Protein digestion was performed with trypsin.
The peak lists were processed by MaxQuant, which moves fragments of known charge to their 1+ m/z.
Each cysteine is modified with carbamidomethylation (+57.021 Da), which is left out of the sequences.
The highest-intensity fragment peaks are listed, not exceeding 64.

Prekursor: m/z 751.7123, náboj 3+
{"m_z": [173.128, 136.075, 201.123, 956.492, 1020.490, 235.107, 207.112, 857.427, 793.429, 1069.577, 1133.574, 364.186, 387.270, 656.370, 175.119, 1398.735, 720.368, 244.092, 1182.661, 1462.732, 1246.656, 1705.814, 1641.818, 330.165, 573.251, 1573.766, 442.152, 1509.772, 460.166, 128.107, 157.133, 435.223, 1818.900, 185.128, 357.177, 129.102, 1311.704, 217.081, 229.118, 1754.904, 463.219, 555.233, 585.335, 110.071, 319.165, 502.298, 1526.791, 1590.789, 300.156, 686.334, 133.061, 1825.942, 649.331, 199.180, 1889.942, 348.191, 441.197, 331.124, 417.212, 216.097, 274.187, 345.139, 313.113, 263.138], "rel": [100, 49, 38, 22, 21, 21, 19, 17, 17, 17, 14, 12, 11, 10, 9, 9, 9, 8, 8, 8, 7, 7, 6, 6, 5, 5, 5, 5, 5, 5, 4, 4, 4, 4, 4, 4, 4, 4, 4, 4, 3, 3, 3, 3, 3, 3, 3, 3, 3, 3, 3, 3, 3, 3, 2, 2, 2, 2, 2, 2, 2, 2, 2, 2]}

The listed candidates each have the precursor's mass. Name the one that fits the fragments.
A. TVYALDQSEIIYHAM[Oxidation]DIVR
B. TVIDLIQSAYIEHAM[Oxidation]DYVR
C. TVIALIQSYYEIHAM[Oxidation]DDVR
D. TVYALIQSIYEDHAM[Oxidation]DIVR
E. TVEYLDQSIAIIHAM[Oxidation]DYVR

A - TVYALDQSEIIYHAM[Oxidation]DIVR. Matched ions (b and y): 18 for A, 3 for B, 3 for C, 13 for D and 6 for E.

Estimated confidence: 99%
Fragment matches:
| m/z | ion |
|---|---|
| 175.119 | y1 |
| 274.187 | y2 |
| 387.270 | y3 |
| 502.298 | y4 |
| 649.331 | y5 |
| 720.368 | y6 |
| 857.427 | y7 |
| 1020.490 | y8 |
| 1133.574 | y9 |
| 1246.656 | y10 |
| 1462.732 | y12 |
| 1590.789 | y13 |
| 1705.814 | y14 |
| 1818.900 | y15 |
| 1889.942 | y16 |
| 201.123 | b2 |
| 364.186 | b3 |
| 435.223 | b4 |
| 585.335 | y5-CH4SO |
| 656.370 | y6-CH4SO |
| 793.429 | y7-CH4SO |
| 956.492 | y8-CH4SO |
| 1069.577 | y9-CH4SO |
| 1182.661 | y10-CH4SO |
| 1311.704 | y11-CH4SO |
| 1398.735 | y12-CH4SO |
| 1526.791 | y13-CH4SO |
| 1573.766 | y13-NH3 |
| 1641.818 | y14-CH4SO |
| 1754.904 | y15-CH4SO |
| 1825.942 | y16-CH4SO |
| 417.212 | b4-H2O |
| 173.128 | a2 |
| 157.133 | AL-CO internal |
| 185.128 | AL internal |
| 207.112 | YA-CO internal |
| 216.097 | QS internal |
| 217.081 | SE internal |
| 229.118 | LD internal |
| 235.107 | YA internal |
| 244.092 | DQ internal |
| 263.138 | VY internal |
| 300.156 | ALD internal |
| 313.113 | DQS-H2O internal |
| 330.165 | SEI internal |
| 331.124 | DQS internal |
| 345.139 | QSE internal |
| 348.191 | YAL internal |
| 357.177 | LDQ internal |
| 460.166 | DQSE internal |
| 463.219 | YALD internal |
| 110.071 | imm(H) |
| 136.075 | imm(Y) |